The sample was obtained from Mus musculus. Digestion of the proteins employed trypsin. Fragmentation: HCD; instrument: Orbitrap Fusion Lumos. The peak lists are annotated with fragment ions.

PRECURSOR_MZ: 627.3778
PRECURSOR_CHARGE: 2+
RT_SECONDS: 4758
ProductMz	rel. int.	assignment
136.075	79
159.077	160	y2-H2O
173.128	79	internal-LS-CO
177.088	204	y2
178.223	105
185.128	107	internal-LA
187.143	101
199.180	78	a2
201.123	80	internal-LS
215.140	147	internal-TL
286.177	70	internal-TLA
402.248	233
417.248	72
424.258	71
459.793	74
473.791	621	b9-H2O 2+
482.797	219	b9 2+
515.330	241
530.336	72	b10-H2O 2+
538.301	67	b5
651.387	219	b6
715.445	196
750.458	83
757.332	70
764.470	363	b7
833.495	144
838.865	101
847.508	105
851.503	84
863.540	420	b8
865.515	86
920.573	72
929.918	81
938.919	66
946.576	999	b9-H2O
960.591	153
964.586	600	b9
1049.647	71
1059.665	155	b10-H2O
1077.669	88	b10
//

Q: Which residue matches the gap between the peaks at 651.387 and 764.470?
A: The two peaks differ by 113.083; this matches leucine or isoleucine (L/I), residue mass 113.084.

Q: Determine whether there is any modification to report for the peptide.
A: No modification to report.

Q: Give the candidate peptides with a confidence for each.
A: LLSHSLLVTLAS [almost certain]

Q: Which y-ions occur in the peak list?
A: y2.

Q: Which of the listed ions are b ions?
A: b5, b6, b7, b8, b9 and b10.

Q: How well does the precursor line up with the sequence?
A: The calculated m/z is 627.3768, so the error is +1.6 ppm.

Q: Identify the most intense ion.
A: Ion b9-H2O is the peak at m/z 946.576: the first 9 residues (LLSHSLLVT), charge 1+ after loss of water.